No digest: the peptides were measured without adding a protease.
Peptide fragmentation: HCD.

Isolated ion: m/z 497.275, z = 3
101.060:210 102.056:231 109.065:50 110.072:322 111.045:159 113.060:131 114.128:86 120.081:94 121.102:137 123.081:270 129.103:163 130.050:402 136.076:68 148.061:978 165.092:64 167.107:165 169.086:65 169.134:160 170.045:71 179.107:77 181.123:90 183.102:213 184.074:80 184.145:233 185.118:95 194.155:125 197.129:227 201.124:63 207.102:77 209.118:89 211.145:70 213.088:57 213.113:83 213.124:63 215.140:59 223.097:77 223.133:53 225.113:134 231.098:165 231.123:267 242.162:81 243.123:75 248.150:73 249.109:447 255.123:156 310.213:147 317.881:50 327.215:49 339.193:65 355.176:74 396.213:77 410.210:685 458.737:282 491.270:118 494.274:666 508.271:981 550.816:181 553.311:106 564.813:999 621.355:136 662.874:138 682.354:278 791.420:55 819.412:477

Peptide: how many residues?
The peptide is 13 residues long.

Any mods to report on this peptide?
No reportable modification.

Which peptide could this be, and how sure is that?
RVAPEEHPVLLTE
Est. probability: 99%

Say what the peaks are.
102.056,Imm-E
110.072,Imm-H
130.050,y1-H2O
148.061,y1
169.134,PV-CO internal
197.129,PV internal
215.140,LT internal
231.098,y2-H2O
249.109,y2
310.213,PVL internal
327.215,b3
410.210,b7(2+)
458.737,b8(2+)
491.270,parent-H2O(3+)
508.271,b9(2+)
553.311,b5
564.813,b10(2+)
621.355,b11(2+)
662.874,b12-H2O(2+)
682.354,b6
791.420,a7
819.412,b7

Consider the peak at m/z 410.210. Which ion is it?
m/z 410.210 is b7(2+): the first 7 residues (RVAPEEH), charge 2+.